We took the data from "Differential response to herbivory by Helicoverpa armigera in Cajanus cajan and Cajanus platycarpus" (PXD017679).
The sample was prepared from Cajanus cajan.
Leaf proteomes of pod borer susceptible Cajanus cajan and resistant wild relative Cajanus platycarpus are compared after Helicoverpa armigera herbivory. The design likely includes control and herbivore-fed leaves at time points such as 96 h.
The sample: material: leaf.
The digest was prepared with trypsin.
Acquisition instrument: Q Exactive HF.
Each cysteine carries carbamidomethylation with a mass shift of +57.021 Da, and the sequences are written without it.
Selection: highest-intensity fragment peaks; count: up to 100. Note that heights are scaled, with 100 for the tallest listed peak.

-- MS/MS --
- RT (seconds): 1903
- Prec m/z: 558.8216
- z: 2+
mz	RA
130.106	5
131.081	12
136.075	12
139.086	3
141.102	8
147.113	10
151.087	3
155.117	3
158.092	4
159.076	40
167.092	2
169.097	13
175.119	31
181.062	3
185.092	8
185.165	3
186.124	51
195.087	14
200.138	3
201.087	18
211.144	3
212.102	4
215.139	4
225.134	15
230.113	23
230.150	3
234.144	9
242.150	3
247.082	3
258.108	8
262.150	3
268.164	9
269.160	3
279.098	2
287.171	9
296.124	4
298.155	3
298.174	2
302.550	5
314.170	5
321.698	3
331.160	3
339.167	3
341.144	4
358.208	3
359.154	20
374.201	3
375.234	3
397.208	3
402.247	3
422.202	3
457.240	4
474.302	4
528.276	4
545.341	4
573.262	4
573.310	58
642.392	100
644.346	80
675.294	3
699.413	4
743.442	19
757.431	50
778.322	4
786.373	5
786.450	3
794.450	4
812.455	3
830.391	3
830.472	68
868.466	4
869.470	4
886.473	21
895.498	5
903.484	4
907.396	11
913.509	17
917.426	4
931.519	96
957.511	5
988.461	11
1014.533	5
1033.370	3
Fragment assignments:
  175.119 y1+
  262.150 y2+
  375.234 y3+
  474.302 y4+
  545.341 y5+
  642.392 y6+
  321.698 y6++
  743.442 y7+
  830.472 y8+
  931.519 y9+
  186.124 b2+
  287.171 b3+
  374.201 b4+
  158.092 y1-NH3+
  358.208 y3-NH3+
  812.455 y8-H2O+
  913.509 y9-H2O+
  169.097 b2-NH3+
  269.160 b3-H2O+
  457.240 b5-H2O+
  230.150 internal KT
  268.164 internal PAV
Peptide: GKTSTPAVLSR [99%]
Modified residues: none
Chemical formula: C47H85N15O16
Matched intensity: 44%
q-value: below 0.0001
Species: Cajanus cajan
Precursor neutral mass: 1115.629 Da
Order not shown by the fragments: G1-K2
Another precursor seems to contribute: TGAELAGNQVR [z=2] - b2+ 159.076, b3+ 230.113, b4+ 359.154, y3+ 402.247, y5+ 573.310, y6+ 644.346, y7+ 757.431, y8+ 886.473, y9+ 957.511, y10+ 1014.533